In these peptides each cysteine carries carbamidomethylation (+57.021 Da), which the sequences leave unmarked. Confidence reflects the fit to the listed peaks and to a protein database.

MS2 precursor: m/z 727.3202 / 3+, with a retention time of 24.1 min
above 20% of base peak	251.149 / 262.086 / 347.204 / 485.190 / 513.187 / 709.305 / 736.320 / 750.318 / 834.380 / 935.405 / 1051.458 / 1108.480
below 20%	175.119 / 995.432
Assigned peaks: y1 = 175.119 | b2 = 262.086 | y3 = 347.204 | a4 = 485.190 | b4 = 513.187 | b6 = 709.305 | y14 2+ = 736.320 | y7 = 750.318 | y16 2+ = 834.380 | b8 = 935.405 | y10 = 1051.458 | y11 = 1108.480
Proposed peptide: TCNHPVPQ(deam)HGGPFCAGDATR
ID confidence: fairly high, 85%
Calculated monoisotopic mass: 2178.9324 Da; Precursor mass error: +2.9 ppm; Matched intensity: 93%; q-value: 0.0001; Protein match: Properdin (CFP, P27918); Species: Homo sapiens

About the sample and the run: Origin (species): Homo sapiens. Recorded for this sample: material: depleted plasma; treatment: adalimumab; clinical group: axial spondyloarthritis, responder. Digestion: trypsin. Which instrument? Q Exactive HF.